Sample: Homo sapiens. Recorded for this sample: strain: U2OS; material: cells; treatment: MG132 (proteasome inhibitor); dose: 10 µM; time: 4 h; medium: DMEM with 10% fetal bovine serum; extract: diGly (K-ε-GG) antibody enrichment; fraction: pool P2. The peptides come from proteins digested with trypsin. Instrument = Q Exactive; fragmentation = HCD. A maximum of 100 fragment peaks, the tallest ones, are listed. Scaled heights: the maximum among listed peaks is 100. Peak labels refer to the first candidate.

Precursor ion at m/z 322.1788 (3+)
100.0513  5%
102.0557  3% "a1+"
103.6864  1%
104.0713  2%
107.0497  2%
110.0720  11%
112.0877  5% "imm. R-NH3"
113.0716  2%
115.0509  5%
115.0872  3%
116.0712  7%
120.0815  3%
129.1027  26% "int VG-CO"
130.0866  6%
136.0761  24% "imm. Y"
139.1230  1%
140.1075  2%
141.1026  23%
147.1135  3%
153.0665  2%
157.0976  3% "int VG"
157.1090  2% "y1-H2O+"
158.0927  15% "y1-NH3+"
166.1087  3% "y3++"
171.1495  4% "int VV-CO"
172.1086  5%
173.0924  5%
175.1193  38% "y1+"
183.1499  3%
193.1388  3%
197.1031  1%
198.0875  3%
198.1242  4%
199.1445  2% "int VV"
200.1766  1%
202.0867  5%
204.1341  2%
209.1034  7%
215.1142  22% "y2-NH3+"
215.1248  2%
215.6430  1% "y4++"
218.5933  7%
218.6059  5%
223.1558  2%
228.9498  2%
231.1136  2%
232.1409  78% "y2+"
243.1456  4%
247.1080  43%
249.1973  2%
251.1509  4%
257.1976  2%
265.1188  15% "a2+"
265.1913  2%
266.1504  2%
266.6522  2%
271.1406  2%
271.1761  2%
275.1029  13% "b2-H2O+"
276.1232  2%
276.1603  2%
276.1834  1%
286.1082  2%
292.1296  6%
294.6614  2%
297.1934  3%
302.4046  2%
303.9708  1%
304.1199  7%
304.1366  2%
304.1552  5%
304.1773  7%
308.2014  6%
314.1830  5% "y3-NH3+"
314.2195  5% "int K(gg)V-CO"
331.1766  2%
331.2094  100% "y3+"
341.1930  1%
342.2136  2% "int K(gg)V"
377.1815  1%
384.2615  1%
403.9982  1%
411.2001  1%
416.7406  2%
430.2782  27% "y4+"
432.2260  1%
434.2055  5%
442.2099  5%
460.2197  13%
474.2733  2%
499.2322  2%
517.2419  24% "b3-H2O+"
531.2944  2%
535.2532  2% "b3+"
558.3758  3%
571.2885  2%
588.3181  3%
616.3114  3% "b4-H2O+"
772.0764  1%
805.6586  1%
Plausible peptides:
* EYK(gg)VVGR	0.95
Modified residues: a diglycine remnant of ubiquitin on K3; Chemical formula: C42H69N13O13; Monoisotopic mass: 963.5138 Da; Cleavages seen: 4 of 6; Protein match: Large ribosomal subunit protein eL20 (RPL18A, Q02543); Precursor neutral mass: 963.515 Da